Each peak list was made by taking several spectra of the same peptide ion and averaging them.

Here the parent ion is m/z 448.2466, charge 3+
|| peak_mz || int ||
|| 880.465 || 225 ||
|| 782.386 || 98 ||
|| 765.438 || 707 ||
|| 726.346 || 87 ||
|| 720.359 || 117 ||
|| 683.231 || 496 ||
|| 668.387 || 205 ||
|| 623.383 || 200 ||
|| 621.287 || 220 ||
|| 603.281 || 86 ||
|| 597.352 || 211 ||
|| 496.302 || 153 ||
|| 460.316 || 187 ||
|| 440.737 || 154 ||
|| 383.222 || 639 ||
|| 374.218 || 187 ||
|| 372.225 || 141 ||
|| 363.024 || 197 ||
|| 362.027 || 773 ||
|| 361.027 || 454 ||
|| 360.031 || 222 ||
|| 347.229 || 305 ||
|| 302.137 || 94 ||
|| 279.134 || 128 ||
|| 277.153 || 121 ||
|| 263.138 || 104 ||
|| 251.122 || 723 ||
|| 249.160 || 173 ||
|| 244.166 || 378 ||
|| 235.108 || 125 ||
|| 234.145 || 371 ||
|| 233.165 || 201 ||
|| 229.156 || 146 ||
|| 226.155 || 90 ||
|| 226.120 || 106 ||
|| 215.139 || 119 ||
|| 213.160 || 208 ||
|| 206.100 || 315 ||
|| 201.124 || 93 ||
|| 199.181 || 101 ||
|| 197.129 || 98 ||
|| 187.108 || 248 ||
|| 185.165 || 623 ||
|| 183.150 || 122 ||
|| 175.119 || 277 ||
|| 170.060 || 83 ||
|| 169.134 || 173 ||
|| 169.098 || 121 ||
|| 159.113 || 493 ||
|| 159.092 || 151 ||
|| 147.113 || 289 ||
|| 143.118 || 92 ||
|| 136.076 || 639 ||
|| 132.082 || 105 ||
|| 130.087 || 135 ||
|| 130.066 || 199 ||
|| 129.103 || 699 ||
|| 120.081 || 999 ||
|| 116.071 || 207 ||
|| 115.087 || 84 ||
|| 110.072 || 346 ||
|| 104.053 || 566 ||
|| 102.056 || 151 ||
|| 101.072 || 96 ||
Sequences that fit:
* KFESEVYILSK (prob. 99%)
Elemental formula: C63H99N13O19
Calculated monoisotopic mass: 1341.7180 Da
Explained intensity: 26%
Residues the ladder does not order: K1-E5
Labelled peaks: 147.113 = y1; 234.145 = y2; 347.229 = y3; 460.316 = y4; 623.383 = y5; 621.287 = b5; 720.359 = b6; 129.103 = y1-H2O; 130.087 = y1-NH3; 603.281 = b5-H2O; 102.056 = imm E; 120.081 = imm F; 136.076 = imm Y

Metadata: Sample origin: Escherichia coli. These are HCD spectra.